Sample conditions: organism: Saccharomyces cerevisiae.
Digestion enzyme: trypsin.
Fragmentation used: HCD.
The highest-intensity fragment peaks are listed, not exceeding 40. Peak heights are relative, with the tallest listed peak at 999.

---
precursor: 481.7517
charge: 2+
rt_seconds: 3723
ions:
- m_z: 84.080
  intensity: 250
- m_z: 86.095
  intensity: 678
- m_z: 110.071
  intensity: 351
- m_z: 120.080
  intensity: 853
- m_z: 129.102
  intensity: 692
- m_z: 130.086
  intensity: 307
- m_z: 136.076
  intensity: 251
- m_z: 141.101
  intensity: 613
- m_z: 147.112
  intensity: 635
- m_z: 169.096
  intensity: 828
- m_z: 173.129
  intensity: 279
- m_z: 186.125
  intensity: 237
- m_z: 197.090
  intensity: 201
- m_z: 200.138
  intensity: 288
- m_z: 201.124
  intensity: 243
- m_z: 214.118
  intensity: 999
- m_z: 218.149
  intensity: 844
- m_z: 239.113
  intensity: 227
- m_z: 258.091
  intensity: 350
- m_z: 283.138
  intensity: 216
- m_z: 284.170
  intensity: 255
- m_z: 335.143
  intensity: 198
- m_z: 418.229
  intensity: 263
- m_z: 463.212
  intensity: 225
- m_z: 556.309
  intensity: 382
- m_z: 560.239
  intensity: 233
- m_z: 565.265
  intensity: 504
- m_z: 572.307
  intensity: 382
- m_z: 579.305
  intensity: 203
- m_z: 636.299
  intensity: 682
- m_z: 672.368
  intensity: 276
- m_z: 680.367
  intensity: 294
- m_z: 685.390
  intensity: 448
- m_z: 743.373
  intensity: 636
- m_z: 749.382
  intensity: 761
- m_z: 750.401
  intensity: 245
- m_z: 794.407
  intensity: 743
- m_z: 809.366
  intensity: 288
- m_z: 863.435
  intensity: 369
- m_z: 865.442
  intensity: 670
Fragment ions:
y1	147.112
y4	418.229
y5	565.265
y5²⁺	283.138
y6	636.299
y7	749.382
y8	863.435
b2	214.118
y1-H2O	129.102
y1-NH3	130.086
y7-CH4SO	685.390
b2-NH3	197.090
a2	186.125
immonium K-NH3	84.080
immonium L/I	86.095
Match: VNLAM[Oxidation]N[Deamidated]VGK
Chance of being right: 95%
Chemical formula: C40H71N11O14S
Mass error: -1.5 ppm
Intensity explained: 42%
Bond coverage: 6 of 8
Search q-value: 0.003
Neutral mass: 961.489 Da